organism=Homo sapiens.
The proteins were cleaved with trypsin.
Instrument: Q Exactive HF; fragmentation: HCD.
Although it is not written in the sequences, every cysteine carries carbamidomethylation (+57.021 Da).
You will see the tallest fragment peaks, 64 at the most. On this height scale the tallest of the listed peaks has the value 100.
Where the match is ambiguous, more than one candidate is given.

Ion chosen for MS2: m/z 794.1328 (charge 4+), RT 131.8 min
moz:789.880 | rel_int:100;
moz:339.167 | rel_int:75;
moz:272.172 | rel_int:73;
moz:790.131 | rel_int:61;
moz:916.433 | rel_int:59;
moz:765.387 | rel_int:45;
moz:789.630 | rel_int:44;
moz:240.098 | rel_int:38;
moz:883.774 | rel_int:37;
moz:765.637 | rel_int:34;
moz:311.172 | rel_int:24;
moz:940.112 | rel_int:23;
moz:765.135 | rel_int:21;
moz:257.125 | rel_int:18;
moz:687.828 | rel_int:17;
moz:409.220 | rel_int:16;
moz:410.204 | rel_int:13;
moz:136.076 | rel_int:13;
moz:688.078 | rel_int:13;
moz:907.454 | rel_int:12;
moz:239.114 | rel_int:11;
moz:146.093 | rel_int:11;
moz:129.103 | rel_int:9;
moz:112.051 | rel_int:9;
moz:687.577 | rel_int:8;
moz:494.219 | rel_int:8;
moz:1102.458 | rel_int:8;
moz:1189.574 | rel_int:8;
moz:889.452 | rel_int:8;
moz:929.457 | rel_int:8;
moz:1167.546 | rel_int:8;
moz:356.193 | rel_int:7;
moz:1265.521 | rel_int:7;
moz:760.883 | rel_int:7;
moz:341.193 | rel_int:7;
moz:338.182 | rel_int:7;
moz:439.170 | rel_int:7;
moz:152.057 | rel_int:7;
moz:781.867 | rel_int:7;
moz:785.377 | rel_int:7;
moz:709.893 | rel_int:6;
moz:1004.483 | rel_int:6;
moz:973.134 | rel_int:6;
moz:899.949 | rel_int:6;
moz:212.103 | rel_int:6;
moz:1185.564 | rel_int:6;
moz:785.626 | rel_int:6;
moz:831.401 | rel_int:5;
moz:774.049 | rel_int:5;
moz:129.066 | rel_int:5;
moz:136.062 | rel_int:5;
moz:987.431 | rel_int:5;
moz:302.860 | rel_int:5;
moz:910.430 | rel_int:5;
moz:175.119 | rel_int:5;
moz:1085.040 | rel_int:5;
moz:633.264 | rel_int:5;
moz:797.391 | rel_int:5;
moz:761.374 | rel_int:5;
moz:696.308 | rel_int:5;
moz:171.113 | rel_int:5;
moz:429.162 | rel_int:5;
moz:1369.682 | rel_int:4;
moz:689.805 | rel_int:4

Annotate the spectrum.
  175.119 y1
  272.172 y2
  439.170 y3
  696.308 y5
  987.431 y7
  494.219 y7^2
  1102.458 y8
  1265.521 y9
  633.264 y9^2
  689.805 y10^2
  781.867 y12^2
  831.401 y13^2
  916.433 y23^3
  940.112 y24^3
  973.134 y25^3
  257.125 b2
  356.193 b3
  341.193 y3-98
  889.452 y7-98
  1004.483 y8-98
  1167.546 y9-98
  239.114 b2-18
  240.098 b2-17
  338.182 b3-18
  339.167 b3-17
  409.220 b4-18
  410.204 b4-17
  797.391 b15-18^2
  1085.040 b20-18^2
  789.630 precursor-18^4
  789.880 precursor-17^4
  171.113 internal VA
  429.162 internal PTDD
  136.076 Imm-Y
  790.131 precursor-17^4 iso1

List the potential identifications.
QQVAPTDDETGKELVLALYDYQEKS[Phospho]PR - secure

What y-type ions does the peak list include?
y1, y2, y3, y5, y7, y8, y9, y10, y12, y13, y23, y24 and y25.

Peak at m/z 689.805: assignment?
The signal at m/z 689.805 is annotated y10^2: the last 10 residues (LYDYQEKSPR), charge 2+.